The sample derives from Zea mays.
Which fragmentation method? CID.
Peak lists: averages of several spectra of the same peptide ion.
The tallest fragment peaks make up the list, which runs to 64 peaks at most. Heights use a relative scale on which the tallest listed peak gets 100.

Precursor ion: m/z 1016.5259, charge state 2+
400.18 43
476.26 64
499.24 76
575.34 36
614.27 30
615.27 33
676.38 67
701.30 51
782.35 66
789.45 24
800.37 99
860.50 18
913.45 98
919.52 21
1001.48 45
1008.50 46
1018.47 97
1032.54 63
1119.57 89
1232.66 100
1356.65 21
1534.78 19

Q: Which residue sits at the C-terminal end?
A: It is lysine (K).

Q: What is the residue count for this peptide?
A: A total of 20 residues.

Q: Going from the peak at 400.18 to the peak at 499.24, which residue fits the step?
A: Observed difference: 99.06. Matching residue: valine (V). Residue mass: 99.07.

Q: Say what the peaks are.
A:
b4 400.18
y4 476.26
b5 499.24
y5 575.34
b6 614.27
y6 676.38
b7 701.30
b8-H2O 782.35
y7 789.45
b8 800.37
y8 860.50
b9 913.45
y10 1032.54
y11 1119.57
y12 1232.66
b14 1356.65

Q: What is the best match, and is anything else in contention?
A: AQAEVDSVLSN(+0.98)GAITVESLK (99%)